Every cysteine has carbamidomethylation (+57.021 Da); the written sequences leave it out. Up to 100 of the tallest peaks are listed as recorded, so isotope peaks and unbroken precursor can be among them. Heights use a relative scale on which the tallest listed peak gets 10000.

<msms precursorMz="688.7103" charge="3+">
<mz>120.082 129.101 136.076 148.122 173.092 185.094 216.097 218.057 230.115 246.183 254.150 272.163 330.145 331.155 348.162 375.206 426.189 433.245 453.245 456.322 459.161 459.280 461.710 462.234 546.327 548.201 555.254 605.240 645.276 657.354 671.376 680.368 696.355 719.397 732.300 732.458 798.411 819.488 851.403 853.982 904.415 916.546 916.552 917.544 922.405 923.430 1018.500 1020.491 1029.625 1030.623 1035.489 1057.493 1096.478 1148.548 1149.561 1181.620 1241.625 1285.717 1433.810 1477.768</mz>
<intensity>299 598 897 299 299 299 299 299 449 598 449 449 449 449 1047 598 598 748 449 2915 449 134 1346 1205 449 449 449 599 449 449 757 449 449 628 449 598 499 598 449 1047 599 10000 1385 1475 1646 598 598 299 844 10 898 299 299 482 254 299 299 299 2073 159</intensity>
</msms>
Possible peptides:
#1 FVQSCTQAIIPSYIPLVK	confident, 99%
Modifications: only the fixed ones
Chemical formula: C96H154N22O26S
Precursor error: -1.7 ppm
Share of listed intensity explained: 32%
Backbone bonds with an ion: 9 of 17
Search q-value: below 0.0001
Observed mass: 2063.109 Da
Fragment assignments: Imm-F 120.082, y1-H2O 129.101, Imm-Y 136.076, y2 246.183, b3 375.206, y4 456.322, b4 462.234, b5-NH3 605.240, internal PSYIPL 671.376, y6 732.458, y7 819.488, b8-H2O 904.415, y8 916.552, b8 922.405, y9 1029.625, y9 iso1 1030.623, b9 1035.489

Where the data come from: Sample from Sus scrofa domesticus. Sperm pellets extracted in urea/thiourea/CHAPS buffer, cleaned by 1D SDS-PAGE, in-gel trypsin digestion; nanoLC C18 180 min gradient on TripleTOF 5600, data-dependent acquisition for the spectral library and SWATH for quantification. Digestion was done with trypsin. Measured on TripleTOF 5600.